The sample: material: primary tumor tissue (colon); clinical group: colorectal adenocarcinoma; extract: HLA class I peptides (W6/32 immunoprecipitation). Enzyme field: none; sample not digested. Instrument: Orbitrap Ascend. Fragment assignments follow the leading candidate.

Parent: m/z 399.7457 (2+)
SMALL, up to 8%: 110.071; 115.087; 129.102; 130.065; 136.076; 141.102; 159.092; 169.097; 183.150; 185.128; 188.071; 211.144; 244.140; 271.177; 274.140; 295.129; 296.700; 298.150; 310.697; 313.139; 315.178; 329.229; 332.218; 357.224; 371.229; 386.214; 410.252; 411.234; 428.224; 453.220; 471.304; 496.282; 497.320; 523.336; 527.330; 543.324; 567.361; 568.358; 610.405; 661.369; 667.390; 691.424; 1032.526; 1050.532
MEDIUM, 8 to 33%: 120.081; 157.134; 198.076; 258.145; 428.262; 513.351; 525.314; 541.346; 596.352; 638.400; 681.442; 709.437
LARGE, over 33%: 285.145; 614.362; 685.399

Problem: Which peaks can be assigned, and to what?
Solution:
- 258.145: y3
- 371.229: y4
- 527.330: y5
- 614.362: y6
- 685.399: y7
- 185.128: b2
- 428.262: b4
- 541.346: b5
- 271.177: b5²⁺
- 638.400: b6
- 709.437: b7
- 596.352: y6-H2O
- 667.390: y7-H2O
- 410.252: b4-H2O
- 411.234: b4-NH3
- 523.336: b5-H2O
- 310.697: b6-H2O²⁺
- 691.424: b7-H2O
- 157.134: a2
- 513.351: a5
- 610.405: a6
- 681.442: a7
- 141.102: internal-PA-CO
- 169.097: internal-PA
- 183.150: internal-IP-CO
- 211.144: internal-IP
- 244.140: internal-SR
- 315.178: internal-ASR
- 357.224: internal-SRI

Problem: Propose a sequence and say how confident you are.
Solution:
  LASRIPAA [0.99]

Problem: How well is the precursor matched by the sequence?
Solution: Error in ppm: +1.1 (calculated m/z 399.7452).